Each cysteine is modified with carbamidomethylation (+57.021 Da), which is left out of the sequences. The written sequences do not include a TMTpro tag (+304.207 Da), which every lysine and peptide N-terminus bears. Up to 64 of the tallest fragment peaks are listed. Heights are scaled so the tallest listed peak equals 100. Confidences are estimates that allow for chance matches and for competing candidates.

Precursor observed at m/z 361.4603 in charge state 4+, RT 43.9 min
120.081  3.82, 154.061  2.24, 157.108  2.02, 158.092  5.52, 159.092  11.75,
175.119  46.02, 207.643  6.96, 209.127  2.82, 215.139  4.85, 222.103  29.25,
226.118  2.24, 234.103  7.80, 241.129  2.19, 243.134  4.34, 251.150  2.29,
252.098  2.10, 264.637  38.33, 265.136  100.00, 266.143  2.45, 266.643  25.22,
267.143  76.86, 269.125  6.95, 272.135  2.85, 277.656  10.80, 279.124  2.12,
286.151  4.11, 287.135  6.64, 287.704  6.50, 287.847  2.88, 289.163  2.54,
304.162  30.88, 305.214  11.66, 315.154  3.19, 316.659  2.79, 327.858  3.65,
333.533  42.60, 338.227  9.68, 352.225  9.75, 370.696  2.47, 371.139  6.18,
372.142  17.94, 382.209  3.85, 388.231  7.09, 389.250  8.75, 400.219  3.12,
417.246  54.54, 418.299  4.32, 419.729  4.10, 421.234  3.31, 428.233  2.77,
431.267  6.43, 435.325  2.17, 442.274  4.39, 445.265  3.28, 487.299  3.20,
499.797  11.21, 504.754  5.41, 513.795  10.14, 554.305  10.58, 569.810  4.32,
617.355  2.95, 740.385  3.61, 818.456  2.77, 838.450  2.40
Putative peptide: LREWHLER
Assignment confidence: firm, 99%
Not ruled out: none found
Mods: only the fixed ones
Theoretical neutral mass: 1441.8115 Da
Precursor mass error: +0.4 ppm
Share of listed intensity explained: 34%
Cleavages seen: 7 of 7
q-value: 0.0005
Organism: Mus musculus
Residues whose order the peaks leave open: none
Labelled peaks:
| m/z | ion |
|---|---|
| 417.246 | y3 |
| 175.119 | y1 |
| 304.162 | y2 |
| 159.092 | W immonium |
| 305.214 | intact tag |
| 277.656 | y4(2+) |
| 554.305 | y4 |
| 513.795 | b5(2+) |
| 352.225 | b3(2+) |
| 287.135 | y2-NH3 |
| 287.704 | b2(2+) |
| 158.092 | y1-NH3 |
| 504.754 | y7-NH3(2+) |
| 418.299 | b1 |
| 286.151 | y2-H2O |
| 740.385 | y5 |
| 445.265 | b4(2+) |
| 400.219 | y3-NH3 |
| 209.127 | y3(2+) |
| 370.696 | y5(2+) |
| 157.108 | y1-H2O |

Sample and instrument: Species: Mus musculus. enzyme=trypsin. How were the ions fragmented? By HCD.